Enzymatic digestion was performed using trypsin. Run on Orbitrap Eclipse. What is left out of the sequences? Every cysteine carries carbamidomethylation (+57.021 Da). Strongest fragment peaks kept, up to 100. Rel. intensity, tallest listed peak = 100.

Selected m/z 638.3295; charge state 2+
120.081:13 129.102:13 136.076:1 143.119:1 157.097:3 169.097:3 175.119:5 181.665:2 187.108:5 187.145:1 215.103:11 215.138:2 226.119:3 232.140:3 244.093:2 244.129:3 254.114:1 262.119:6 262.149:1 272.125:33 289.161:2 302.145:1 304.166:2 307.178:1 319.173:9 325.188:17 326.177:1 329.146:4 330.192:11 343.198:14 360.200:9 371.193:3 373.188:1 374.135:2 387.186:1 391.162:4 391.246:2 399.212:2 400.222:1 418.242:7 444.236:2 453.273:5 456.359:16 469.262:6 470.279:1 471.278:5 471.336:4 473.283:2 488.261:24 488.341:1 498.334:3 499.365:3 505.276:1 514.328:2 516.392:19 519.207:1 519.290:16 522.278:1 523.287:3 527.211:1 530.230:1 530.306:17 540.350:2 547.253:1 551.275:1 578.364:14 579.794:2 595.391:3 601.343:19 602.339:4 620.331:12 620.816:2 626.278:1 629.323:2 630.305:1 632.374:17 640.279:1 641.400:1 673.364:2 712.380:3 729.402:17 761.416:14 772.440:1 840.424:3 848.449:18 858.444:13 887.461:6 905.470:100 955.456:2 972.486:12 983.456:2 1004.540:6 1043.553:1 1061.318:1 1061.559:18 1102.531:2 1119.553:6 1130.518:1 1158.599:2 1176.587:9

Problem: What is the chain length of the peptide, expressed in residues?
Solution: Length: 13 residues.

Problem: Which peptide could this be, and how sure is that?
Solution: VDGVGSELTVSGR (0.99)

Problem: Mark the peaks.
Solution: 129.102 (internal GV-CO), 157.097 (internal GV), 175.119 (y1+), 187.108 (a2+), 187.145 (internal LT-CO), 215.103 (b2+), 215.138 (internal LT), 232.140 (y2+), 244.129 (a3+), 254.114 (b3-H2O+), 272.125 (b3+), 302.145 (y3-NH3+), 319.173 (y3+), 329.146 (internal DGVG), 343.198 (a4+), 371.193 (b4+), 387.186 (internal GSEL), 418.242 (y4+), 444.236 (y9-H2O++), 519.290 (y5+), 522.278 (y11-H2O++), 579.794 (y12-H2O++), 626.278 (b7-H2O+), 629.323 (precursor-H2O++), 632.374 (y6+), 761.416 (y7+), 848.449 (y8+), 887.461 (y9-H2O+), 905.470 (y9+), 1004.540 (y10+), 1043.553 (y11-H2O+), 1061.559 (y11+), 1176.587 (y12+)

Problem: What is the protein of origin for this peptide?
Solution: 3-phosphoshikimate 1-carboxyvinyltransferase (aroA, P9WPY5), residues 69 to 81.

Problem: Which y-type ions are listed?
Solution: y1, y2, y3, y4, y5, y6, y7, y8, y9, y10, y11 and y12.

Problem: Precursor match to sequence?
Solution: The error is -1.7 ppm, given a calculated m/z of 638.3306.

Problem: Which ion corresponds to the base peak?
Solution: m/z 905.470 = y9+; the last 9 residues (GSELTVSGR), charge 1+.